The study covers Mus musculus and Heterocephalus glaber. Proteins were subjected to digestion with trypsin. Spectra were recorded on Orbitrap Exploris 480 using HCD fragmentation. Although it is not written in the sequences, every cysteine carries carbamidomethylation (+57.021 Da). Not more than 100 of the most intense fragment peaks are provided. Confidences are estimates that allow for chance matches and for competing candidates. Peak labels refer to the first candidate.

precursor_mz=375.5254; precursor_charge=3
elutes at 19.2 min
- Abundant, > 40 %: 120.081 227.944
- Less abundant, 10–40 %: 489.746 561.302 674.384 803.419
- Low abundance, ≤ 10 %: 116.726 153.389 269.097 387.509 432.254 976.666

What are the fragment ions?
432.254 y3+ +REK, 561.302 y4+ +E, 674.384 y5+ +L, 803.419 y6+ +E, 120.081 immonium F

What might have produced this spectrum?
FSSELEREK
ID confidence: 0.99